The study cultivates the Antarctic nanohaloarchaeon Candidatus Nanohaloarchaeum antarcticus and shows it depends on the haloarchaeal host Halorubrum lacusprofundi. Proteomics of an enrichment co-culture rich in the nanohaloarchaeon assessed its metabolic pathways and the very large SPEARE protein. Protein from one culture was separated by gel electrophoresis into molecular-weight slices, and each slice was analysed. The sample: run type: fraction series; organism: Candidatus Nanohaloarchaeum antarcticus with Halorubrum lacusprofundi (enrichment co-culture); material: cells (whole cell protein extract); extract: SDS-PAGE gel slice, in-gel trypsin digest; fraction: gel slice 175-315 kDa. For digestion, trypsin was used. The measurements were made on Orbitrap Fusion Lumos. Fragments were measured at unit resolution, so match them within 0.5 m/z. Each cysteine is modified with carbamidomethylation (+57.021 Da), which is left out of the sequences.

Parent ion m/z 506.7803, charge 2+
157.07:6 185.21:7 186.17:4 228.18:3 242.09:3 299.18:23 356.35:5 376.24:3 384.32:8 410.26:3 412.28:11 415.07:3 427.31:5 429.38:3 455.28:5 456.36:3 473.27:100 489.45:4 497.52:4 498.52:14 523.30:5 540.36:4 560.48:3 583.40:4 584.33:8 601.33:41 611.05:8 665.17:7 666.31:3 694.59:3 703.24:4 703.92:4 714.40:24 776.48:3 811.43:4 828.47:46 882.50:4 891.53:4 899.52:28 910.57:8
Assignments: 376.24: y4, 473.27: y5 +P, 601.33: y6 +Q, 714.40: y7 +L, 828.47: y8 +N, 899.52: y9 +A, 185.21: b2 +IA, 299.18: b3 +N, 412.28: b4 +L, 540.36: b5 +Q, 455.28: y5-H2O, 583.40: y6-H2O, 584.33: y6-NH3, 811.43: y8-NH3, 882.50: y9-NH3, 523.30: b5-NH3, 384.32: a4, 498.52: parent-NH3++
Ranking:
1. IANLQPGGSR (99%)
Modifications: none
Elemental formula: C42H73N15O14
Share of listed intensity explained: 78%
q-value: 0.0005
Observed mass: 1011.546 Da